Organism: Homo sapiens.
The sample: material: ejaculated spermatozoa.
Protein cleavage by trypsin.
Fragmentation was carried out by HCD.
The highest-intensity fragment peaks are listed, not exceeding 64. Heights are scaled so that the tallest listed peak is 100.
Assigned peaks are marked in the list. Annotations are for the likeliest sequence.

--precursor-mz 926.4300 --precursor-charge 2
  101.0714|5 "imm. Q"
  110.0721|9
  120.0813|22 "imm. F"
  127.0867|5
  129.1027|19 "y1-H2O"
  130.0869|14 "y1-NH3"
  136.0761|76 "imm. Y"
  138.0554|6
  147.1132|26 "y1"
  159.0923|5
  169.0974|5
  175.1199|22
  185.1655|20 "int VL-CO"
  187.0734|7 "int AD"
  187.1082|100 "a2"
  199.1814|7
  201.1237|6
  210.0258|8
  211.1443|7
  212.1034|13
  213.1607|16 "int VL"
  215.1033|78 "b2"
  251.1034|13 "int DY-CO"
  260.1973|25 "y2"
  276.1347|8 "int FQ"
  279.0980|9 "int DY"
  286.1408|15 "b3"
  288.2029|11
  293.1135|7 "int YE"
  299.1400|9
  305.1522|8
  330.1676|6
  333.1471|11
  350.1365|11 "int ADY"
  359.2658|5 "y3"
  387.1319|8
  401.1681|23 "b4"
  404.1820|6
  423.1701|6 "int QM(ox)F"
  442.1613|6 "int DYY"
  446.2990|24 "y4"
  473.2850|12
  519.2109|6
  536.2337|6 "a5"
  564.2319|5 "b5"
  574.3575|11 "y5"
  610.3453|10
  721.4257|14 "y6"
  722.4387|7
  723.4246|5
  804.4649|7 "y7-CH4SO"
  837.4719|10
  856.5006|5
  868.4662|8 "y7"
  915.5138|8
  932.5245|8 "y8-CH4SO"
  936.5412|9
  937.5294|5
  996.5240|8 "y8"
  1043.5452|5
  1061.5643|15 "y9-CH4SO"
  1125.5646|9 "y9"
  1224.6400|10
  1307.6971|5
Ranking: {"DVADYYEQM(ox)FQSVLK": "99%"}
Mods: oxidation on M9
Chemical formula: C83H122N18O28S
Error: +3.1 ppm
Species: Homo sapiens
Precursor neutral mass: 1850.845 Da
Residues whose order the peaks leave open: D1-V2